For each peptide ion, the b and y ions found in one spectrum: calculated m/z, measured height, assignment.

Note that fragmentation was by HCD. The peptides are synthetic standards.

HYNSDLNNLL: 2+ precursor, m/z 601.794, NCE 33
```text
[617.231,1.00] <b5>;
[958.401,0.85] <b8>;
[844.358,0.79] <b7>;
[730.315,0.63] <b6>;
[245.186,0.34] <y2>;
[301.130,0.26] <b2>;
[479.704,0.24] <b8++>;
[132.102,0.20] <y1>;
[502.204,0.09] <b4>;
[536.246,0.09] <b9++>;
[415.172,0.09] <b3>
```

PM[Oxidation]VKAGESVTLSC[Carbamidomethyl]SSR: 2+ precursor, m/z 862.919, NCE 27
```text
[1253.579,1.00] <y12>;
[1182.542,0.92] <y11>;
[245.095,0.62] <b2>;
[344.164,0.41] <b3>;
[691.341,0.40] <y13++>;
[996.478,0.32] <y9>;
[1381.674,0.31] <y13>;
[810.377,0.28] <y7>;
[740.875,0.27] <y14++>;
[472.259,0.22] <b4>;
[596.246,0.19] <y5>;
[814.393,0.18] <y15++>;
[1480.742,0.16] <y14>;
[543.296,0.16] <b5>;
[915.460,0.14] <b9>;
[729.360,0.10] <b7>
```

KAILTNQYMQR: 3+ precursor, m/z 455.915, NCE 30
```text
[434.218,1.00] <y3>;
[597.281,0.67] <y4>;
[303.178,0.39] <y2>;
[426.307,0.38] <b4>;
[175.119,0.28] <y1>;
[313.223,0.21] <b3>;
[725.340,0.13] <y5>;
[527.355,0.12] <b5>;
[769.457,0.11] <b7>;
[641.398,0.07] <b6>;
[200.139,0.03] <b2>;
[321.203,0.03] <b6++>;
[217.613,0.02] <y3++>;
[299.144,0.02] <y4++>;
[839.383,0.02] <y6>
```

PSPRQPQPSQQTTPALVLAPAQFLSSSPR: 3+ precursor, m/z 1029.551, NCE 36
```text
[1089.569,1.00] <y10>;
[791.416,0.48] <b7>;
[1160.606,0.44] <y11>;
[1273.690,0.39] <y12>;
[793.420,0.18] <y7>;
[1372.758,0.18] <y13>;
[185.092,0.15] <b2>;
[1653.932,0.14] <y16>;
[566.305,0.13] <b5>;
[533.268,0.12] <y5>;
[992.516,0.10] <y9>;
[616.313,0.10] <b11++>;
[1103.559,0.10] <b10>;
[272.172,0.10] <y2>;
[646.352,0.10] <y6>;
[801.405,0.09] <b15++>;
[438.246,0.09] <b4>;
[921.479,0.08] <y8>;
[717.360,0.07] <b13++>;
[1231.618,0.07] <b11>;
[175.119,0.05] <y1>;
[446.236,0.05] <y4>;
[1433.713,0.05] <b13>;
[857.947,0.05] <b16++>;
[1485.842,0.04] <y14>;
[396.212,0.04] <b7++>;
[359.204,0.04] <y3>;
[975.501,0.04] <b9>;
[552.283,0.04] <b10++>;
[545.288,0.04] <y10++>;
[666.836,0.04] <b12++>;
[765.887,0.04] <b14++>;
[663.357,0.04] <b6>;
[888.469,0.03] <b8>;
[1556.880,0.03] <y15>;
[907.481,0.02] <b17++>;
[282.145,0.02] <b3>;
[1332.666,0.02] <b12>;
[488.254,0.02] <b9++>;
[580.807,0.02] <y11++>;
[1601.803,0.02] <b15>;
[444.738,0.01] <b8++>;
[461.243,0.01] <y8++>;
[1856.028,0.01] <y18>
```

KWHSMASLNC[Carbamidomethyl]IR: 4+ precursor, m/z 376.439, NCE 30
```text
[175.119,1.00] <y1>;
[448.234,0.58] <y3>;
[288.203,0.35] <y2>;
[414.695,0.33] <b7++>;
[371.179,0.22] <b6++>;
[562.277,0.20] <y4>;
[158.094,0.10] <b2++>;
[828.382,0.10] <b7>;
[471.237,0.08] <b8++>;
[452.240,0.07] <b3>;
[741.350,0.07] <b6>;
[335.660,0.06] <b5++>;
[539.273,0.06] <b4>;
[670.313,0.05] <b5>;
[270.140,0.02] <b4++>;
[315.182,0.02] <b2>;
[941.466,0.02] <b8>;
[224.620,0.01] <y3++>
```

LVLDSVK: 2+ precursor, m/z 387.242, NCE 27
```text
[561.324,1.00] <y5>;
[660.393,0.27] <y6>;
[213.160,0.19] <b2>;
[333.213,0.12] <y3>;
[448.240,0.10] <y4>;
[147.113,0.05] <y1>;
[246.181,0.03] <y2>;
[281.166,0.01] <y5++>;
[330.700,0.01] <y6++>;
[326.244,0.01] <b3>
```